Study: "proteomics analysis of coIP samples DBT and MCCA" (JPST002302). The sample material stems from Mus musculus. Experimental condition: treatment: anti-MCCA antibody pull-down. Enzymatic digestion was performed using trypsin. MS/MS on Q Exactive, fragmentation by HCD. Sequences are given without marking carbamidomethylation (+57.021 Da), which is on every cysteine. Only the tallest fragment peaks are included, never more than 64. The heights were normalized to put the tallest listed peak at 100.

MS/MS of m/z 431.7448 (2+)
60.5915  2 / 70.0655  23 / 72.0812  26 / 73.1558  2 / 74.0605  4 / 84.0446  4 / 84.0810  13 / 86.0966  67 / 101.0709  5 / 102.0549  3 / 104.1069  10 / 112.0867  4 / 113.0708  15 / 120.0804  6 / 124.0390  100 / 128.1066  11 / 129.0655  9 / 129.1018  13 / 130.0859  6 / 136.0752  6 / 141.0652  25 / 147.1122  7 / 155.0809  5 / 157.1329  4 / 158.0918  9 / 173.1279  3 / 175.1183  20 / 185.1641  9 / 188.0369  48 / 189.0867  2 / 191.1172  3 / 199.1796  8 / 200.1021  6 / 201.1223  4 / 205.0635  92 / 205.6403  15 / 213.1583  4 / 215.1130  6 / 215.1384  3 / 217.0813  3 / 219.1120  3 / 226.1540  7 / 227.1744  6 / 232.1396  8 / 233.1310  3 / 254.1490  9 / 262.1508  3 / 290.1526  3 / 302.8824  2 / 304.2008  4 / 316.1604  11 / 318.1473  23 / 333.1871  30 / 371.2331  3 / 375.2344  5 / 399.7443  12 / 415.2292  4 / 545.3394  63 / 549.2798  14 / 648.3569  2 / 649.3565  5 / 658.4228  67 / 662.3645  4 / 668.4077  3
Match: GM[+15.9949]LLVTGR
Chance of being right: 0.95
Mods: oxidation on M2
Formula: C36H67N11O11S
Calculated mass: 861.4742 Da
Error: +1.0 ppm
Explained intensity: 58%
Cleavages seen: 5 of 7
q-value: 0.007
From protein: Glycogen debranching enzyme (Agl, F8VPN4)
Position in protein: 1109-1116
Species: Mus musculus
Order taken from the database: G1-M2, L4-V5
Assignments:
72.08,V immonium
74.06,T immonium
86.10,L/I immonium
112.09,R-NH3 immonium
141.07,b2-CH4SO
158.09,y1-NH3
173.13,int VT-CO
175.12,y1
185.16,int LV-CO
199.18,int LL-CO
201.12,int VT
205.06,b2
213.16,int LV
215.11,y2-NH3
227.17,int LL
232.14,y2
254.15,b3-CH4SO
290.15,a3
316.16,y3-NH3
318.15,b3
333.19,y3
399.74,prec-CH4SO²⁺
415.23,y4-NH3
545.34,y5
658.42,y6